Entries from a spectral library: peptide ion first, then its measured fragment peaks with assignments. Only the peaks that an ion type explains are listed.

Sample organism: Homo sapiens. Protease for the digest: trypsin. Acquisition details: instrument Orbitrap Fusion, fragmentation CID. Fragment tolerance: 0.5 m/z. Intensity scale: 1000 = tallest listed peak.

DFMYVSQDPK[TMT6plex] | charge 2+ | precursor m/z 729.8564
376.08 ... 159 <b3-H2O>
394.03 ... 179 <b3>
473.21 ... 1000 <y2>
557.16 ... 364 <b4>
588.29 ... 521 <y3>
598.84 ... 165 <y8^2>
656.20 ... 534 <b5>
716.31 ... 209 <y4>
720.81 ... 221 <precursor-H2O^2>
743.35 ... 168 <b6>
803.40 ... 680 <y5>
853.27 ... 191 <b7-H2O>
871.28 ... 235 <b7>
902.47 ... 401 <y6>
986.33 ... 551 <b8>
987.25 ... 147 <b8 M+1>
P(correct): 99%

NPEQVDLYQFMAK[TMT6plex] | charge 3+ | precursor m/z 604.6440
363.17 ... 261 <y4^2>
376.23 ... 688 <y1>
447.24 ... 1000 <y2>
480.34 ... 319 <b8^2>
544.32 ... 209 <b9^2>
578.31 ... 625 <y3>
598.60 ... 359 <precursor-H2O^3>
617.73 ... 915 <b10^2>
674.25 ... 320 <b11-H2O^2>
683.32 ... 988 <b11^2>
718.77 ... 767 <b12^2>
796.22 ... 262 <b7>
959.33 ... 321 <b8>
1087.39 ... 354 <b9>
1088.48 ... 255 <b9 M+1>
1234.38 ... 292 <b10>
P(correct): 99%

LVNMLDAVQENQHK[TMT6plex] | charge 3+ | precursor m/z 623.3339
327.11 ... 92 <b3>
376.25 ... 119 <y1>
458.16 ... 118 <b4>
506.81 ... 208 <y6^2>
556.44 ... 199 <y7^2>
571.16 ... 152 <b5>
591.64 ... 181 <y8^2>
605.35 ... 146 <b11-H2O^2>
614.39 ... 91 <b11^2>
617.37 ... 174 <precursor-H2O^3>
649.43 ... 764 <y9^2>
686.32 ... 81 <b6>
705.99 ... 514 <y10^2>
746.86 ... 112 <b13^2>
771.25 ... 171 <y11^2>
828.55 ... 1000 <y12^2>
856.41 ... 82 <b8>
P(correct): 99%